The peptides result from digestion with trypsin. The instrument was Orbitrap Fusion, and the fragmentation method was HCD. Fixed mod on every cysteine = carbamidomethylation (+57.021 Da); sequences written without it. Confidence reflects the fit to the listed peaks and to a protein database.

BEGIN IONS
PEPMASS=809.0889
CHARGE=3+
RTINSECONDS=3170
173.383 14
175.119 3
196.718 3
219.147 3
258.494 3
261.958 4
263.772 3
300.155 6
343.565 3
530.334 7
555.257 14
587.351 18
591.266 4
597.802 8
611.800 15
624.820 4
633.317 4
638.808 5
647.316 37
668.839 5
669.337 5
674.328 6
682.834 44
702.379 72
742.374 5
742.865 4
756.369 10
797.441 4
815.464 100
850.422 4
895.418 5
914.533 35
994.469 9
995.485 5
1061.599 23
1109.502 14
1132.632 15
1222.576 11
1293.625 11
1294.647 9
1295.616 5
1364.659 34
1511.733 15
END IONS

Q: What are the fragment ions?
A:
m/z 175.119: y1
m/z 530.334: y4
m/z 587.351: y5
m/z 702.379: y6
m/z 815.464: y7
m/z 914.533: y8
m/z 1061.599: y9
m/z 1132.632: y10
m/z 994.469: b10
m/z 1109.502: b11
m/z 555.257: b11 2+
m/z 1222.576: b12
m/z 611.800: b12 2+
m/z 1293.625: b13
m/z 647.316: b13 2+
m/z 1364.659: b14
m/z 682.834: b14 2+
m/z 1511.733: b15
m/z 756.369: b15 2+
m/z 638.808: b13-NH3 2+
m/z 674.328: b14-NH3 2+
m/z 300.155: internal DLA

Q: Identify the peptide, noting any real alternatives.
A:
1. N(deam)GSLAGWHAVDLAAFVIN(deam)GILER (confidence 90%)

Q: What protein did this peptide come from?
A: Beta-ketoadipyl-CoA thiolase (pcaF1, A0A0D8FWB8), residues 18 to 40.

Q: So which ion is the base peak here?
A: Peak m/z 815.464 -> y7: the last 7 residues (INGILER), charge 1+.

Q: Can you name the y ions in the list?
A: y1, y4, y5, y6, y7, y8, y9 and y10.

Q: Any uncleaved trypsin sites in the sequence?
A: None were missed.